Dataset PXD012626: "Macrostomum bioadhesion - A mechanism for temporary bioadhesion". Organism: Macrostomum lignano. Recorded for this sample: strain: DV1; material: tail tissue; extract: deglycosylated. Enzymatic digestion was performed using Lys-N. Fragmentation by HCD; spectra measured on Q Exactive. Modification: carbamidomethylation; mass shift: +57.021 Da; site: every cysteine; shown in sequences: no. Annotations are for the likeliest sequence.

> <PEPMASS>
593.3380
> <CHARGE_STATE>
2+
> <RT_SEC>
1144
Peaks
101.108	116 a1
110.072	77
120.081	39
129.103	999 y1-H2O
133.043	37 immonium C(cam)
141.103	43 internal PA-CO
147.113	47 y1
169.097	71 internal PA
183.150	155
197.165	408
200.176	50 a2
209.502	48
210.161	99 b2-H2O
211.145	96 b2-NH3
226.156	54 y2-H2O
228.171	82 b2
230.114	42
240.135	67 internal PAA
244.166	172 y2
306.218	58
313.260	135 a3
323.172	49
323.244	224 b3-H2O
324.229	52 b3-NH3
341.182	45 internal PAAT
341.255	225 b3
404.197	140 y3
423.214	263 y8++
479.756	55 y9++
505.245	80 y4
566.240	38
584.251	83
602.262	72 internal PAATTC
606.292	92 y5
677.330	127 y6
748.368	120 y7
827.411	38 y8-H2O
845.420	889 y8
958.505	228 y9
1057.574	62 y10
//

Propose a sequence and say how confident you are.
KVLPAATTCPK (very high)

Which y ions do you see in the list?
y1, y2, y3, y4, y5, y6, y7, y8, y9 and y10.

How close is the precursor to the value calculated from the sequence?
theoretical_mz=593.3366; error=+2.3 ppm.